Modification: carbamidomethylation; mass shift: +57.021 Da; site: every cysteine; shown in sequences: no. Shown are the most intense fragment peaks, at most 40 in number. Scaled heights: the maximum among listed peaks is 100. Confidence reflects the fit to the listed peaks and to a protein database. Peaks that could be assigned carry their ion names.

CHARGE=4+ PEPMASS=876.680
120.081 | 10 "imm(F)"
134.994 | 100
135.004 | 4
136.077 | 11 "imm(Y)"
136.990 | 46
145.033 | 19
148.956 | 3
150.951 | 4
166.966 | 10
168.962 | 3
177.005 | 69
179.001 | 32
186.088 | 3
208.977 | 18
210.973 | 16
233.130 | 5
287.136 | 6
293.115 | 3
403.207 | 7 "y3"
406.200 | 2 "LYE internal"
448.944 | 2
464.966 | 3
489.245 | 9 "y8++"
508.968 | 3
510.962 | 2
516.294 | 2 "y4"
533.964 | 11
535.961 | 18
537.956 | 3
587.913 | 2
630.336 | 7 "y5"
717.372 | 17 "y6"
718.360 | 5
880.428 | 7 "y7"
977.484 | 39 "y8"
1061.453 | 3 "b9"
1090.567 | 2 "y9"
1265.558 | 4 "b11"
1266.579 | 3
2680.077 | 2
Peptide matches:
* YSFQSDVYAFGIVLYELMTGQ[+0.9840]LPYSNINNR - moderate, 80%
* YSFQSDVYAFGIVLYELMTGQLPYSNINNR via the M+1 peak - very weak, 10%
Taxon: Homo sapiens | Neutral mass: 3502.691 Da

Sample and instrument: The origin of the sample is Homo sapiens. The fragmentation method was HCD.